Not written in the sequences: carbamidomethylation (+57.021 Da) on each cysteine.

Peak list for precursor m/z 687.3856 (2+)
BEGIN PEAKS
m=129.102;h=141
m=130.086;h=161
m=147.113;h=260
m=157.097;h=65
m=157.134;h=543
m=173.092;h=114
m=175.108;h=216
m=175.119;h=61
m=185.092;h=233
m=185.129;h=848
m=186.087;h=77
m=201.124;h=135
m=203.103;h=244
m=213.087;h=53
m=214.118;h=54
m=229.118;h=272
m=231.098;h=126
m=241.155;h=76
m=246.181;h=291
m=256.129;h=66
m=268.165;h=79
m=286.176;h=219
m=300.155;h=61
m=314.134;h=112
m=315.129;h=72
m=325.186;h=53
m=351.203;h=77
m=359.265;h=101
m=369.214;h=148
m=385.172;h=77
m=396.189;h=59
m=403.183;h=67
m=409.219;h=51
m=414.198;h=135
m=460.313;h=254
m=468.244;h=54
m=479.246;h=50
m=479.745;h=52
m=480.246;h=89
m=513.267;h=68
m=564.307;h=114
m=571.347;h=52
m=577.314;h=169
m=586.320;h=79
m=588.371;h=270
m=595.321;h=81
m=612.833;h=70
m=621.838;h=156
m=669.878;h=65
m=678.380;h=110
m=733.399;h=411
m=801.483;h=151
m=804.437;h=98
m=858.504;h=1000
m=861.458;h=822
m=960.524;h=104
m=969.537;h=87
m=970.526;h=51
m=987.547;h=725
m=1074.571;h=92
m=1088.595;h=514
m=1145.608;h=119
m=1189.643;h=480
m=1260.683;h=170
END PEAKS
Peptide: IATTEGNVQTIVK
How sure: secure, 99%
PTMs: none | Monoisotopic mass: 1372.7562 Da | Matched intensity: 68% | Bond coverage: 11 of 12 | Taxon: Synechocystis sp. | Measured neutral mass: 1372.757 Da
Fragment ions:
  129.102 y1-18
  130.086 y1-17
  147.113 y1
  157.134 a2
  173.092 int. AT
  175.108 int. TT-28
  185.092 int. TT-18
  185.129 b2
  203.103 int. TT
  213.087 int. TE-18
  214.118 int. NV
  231.098 int. TE
  246.181 y2
  268.165 b3-18
  286.176 b3
  359.265 y3
  369.214 b4-18
  403.183 int. ATTE
  460.313 y4
  571.347 y5-17
  586.320 y11-18^2+
  588.371 y5
  595.321 y11^2+
  621.838 y12-18^2+
  678.380 parent-18^2+
  801.483 y7
  858.504 y8
  969.537 y9-18
  970.526 y9-17
  987.547 y9
  1088.595 y10
  1189.643 y11
  1260.683 y12

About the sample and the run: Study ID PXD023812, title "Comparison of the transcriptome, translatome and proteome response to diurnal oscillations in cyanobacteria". Organism of origin: Synechocystis sp. PCC 6803 substr. GT-I. Conditions of this sample: strain: PCC 6803 substrain GT-I; material: cells; medium: BG-11; setting: turbidostat photobioreactor, artificial day-night light regime, 7% CO2. Protease for the digest: trypsin. Acquisition details: instrument Q Exactive HF, fragmentation HCD.